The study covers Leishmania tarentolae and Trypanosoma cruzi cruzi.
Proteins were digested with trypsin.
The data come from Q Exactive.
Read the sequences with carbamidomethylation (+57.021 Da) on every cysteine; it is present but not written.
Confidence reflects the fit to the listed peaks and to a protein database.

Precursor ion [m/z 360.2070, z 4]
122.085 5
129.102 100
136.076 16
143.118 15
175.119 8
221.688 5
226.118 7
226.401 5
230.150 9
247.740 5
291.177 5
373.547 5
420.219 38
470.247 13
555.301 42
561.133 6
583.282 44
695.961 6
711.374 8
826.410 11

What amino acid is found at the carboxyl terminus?
Arginine, written R.

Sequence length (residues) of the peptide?
Number of residues: 13.

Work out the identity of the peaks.
175.119 → y1 +R
420.219 → y4 +GTS
583.282 → y5 +Y
711.374 → y6 +K
826.410 → y7 +D
470.247 → y8(2+) +L
555.301 → y10(2+) +GL
230.150 → int TK
136.076 → immonium Y

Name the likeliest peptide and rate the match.
VTKGLLDKYGTSR
Certainty: 0.99

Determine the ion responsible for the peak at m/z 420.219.
mz=420.219; ion=y4; description=the last 4 residues (GTSR), charge 1+

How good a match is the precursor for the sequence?
We calculate m/z 360.2070, so the error is +0.1 ppm.

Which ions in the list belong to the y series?
y1, y4, y5, y6, y7, y8 and y10.

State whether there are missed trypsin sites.
2 (after K3 and K8).